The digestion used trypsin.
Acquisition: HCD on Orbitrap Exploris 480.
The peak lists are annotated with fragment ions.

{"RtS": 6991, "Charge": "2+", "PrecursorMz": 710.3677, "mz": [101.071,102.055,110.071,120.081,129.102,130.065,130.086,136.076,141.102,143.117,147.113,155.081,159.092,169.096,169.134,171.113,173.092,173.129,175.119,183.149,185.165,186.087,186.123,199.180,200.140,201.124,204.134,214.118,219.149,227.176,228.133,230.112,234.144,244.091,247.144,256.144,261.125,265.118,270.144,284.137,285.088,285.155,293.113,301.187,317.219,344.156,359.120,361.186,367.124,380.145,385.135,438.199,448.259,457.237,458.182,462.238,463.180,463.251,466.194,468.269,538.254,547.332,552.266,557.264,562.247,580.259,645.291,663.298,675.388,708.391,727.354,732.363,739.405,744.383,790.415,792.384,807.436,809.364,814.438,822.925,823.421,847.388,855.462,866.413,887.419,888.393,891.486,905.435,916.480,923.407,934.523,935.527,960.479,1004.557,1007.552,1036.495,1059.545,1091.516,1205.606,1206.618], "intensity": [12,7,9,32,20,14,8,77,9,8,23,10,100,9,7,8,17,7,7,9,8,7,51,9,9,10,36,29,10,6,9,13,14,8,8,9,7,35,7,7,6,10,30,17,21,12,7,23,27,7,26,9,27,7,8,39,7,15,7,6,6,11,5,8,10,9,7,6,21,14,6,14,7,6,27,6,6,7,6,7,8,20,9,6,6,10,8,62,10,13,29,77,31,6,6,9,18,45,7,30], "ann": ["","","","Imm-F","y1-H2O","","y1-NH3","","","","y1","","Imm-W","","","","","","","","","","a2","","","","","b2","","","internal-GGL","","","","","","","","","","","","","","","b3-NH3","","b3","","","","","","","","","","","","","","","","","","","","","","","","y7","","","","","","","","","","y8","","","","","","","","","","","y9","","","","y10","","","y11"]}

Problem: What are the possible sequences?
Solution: {"NVFVLDGGLDGWK": "98%"}
Likely interfering peptide: YESTVTQNLWDDGAVMLGK/3 at m/z 709.67, with y2 204.134, b2 293.113, y3 317.219, b3 380.145, y4 448.259, b5 580.259, y7 675.388, y8 790.415, b7 809.364, y9 905.435, b8 923.407, b9 1036.495, y10 1091.516